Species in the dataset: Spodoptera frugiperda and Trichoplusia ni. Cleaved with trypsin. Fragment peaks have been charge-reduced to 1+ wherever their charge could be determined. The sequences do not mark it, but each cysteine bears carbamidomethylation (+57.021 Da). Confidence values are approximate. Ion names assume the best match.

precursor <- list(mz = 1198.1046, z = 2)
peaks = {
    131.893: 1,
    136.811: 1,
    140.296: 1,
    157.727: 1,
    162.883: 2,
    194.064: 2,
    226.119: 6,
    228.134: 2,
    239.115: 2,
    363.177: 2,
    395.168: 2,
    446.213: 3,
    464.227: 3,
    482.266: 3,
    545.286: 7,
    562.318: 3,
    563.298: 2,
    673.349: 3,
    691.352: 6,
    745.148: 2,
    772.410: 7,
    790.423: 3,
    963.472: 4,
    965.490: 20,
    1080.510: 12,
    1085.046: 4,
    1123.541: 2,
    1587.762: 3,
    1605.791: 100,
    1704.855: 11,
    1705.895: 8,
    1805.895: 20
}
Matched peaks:
int(PQ): 226.12
b_2: 228.13
int(HT): 239.12
int(PQH): 363.18
int(PQHT): 464.23
b_6-H2O: 673.35
b_6: 691.35
b_7-H2O: 772.41
b_7: 790.42
y_17-NH3^2+: 963.47
y_8: 965.49
y_9: 1080.51
y_14-H2O: 1587.76
y_14: 1605.79
y_15: 1704.86
y_16: 1805.90
Match: INPQHTVPTLVDDGFAIWESR (90%)
Modifications: none; Chemical formula: C108H163N29O33; Calculated monoisotopic mass: 2394.1968 Da; Mass error: -0.9 ppm; Cleavages seen: 6 of 20; Organism: Trichoplusia ni; Neutral mass: 2394.195 Da; Stretches of unproven order: I1-N2, P3-H5, P8-D12, G14-R21